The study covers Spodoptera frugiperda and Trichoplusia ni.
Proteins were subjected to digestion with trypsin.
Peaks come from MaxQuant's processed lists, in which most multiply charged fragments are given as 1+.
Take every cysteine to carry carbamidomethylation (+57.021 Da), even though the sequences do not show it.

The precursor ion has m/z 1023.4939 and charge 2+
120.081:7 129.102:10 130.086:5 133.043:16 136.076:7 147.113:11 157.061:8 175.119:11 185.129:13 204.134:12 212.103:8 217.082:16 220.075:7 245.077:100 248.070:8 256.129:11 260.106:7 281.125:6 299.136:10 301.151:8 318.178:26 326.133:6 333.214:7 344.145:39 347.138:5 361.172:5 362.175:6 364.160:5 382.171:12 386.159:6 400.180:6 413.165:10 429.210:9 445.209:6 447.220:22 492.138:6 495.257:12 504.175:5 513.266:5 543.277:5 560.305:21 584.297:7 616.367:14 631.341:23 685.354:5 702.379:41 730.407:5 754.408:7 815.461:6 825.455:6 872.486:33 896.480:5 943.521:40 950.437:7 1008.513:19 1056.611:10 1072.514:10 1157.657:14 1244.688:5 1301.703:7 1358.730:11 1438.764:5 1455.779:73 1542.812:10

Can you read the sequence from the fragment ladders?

Neutral mass 2044.973 Da (precursor m/z 1023.4939, 2+).

y ladder, starting at 19.018 for water plus a proton, read from the C-terminus:
y1 147.113: +128.095 = K
y2 204.134: +57.021 = G
y3 318.178: +114.044 = N
y4 447.220: +129.042 = E
y5 560.305: +113.085 = L/I
y6 631.341: +71.036 = A
y7 702.379: +71.038 = A
y8 815.461: +113.082 = L/I
y9 872.486: +57.025 = G
y10 943.521: +71.035 = A
y11 1056.611: +113.090 = L/I
y12 1157.657: +101.046 = T
y13 1244.688: +87.031 = S
y14 1301.703: +57.015 = G
y15 1358.730: +57.027 = G
y16 1455.779: +97.049 = P
y17 1542.812: +87.033 = S
Taking the last y ion from MH+ leaves 503.17 = a gap of unknown composition

b series (read from the N-terminus; start 1.007, a proton):
b2 245.077: +244.070 = maybe D + E, or M(+15.99) + P; order not shown
b3 344.145: +99.068 = V
b4 504.175: +160.030 = C(+57.02)

What the steps support is [244.070 Da]VCSPGGSTLAGLAALENGK; they leave the rest open. Mass does not tell L from I, so L stands for either.

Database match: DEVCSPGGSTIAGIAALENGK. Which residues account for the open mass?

244.070 Da is DE, whose residues add up to 244.070.
The peptide's calculated mass is 2044.974 Da.

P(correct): 0.99
Matched peaks: 147.11: y1+ | 204.13: y2+ | 318.18: y3+ | 447.22: y4+ | 560.31: y5+ | 631.34: y6+ | 702.38: y7+ | 815.46: y8+ | 872.49: y9+ | 943.52: y10+ | 1056.61: y11+ | 1157.66: y12+ | 1244.69: y13+ | 1301.70: y14+ | 1358.73: y15+ | 1455.78: y16+ | 1542.81: y17+ | 245.08: b2+ | 344.15: b3+ | 504.18: b4+ | 129.10: y1-H2O+ | 130.09: y1-NH3+ | 301.15: y3-NH3+ | 429.21: y4-H2O+ | 543.28: y5-NH3+ | 685.35: y7-NH3+ | 1438.76: y16-NH3+ | 326.13: b3-H2O+ | 217.08: a2+ | 185.13: internal IA | 212.10: internal PGG | 220.08: internal CS-CO | 248.07: internal CS | 260.11: internal VC | 299.14: internal SPGG | 347.14: internal VCS | 400.18: internal PGGST | 513.27: internal PGGSTI | 133.04: imm(C(cam))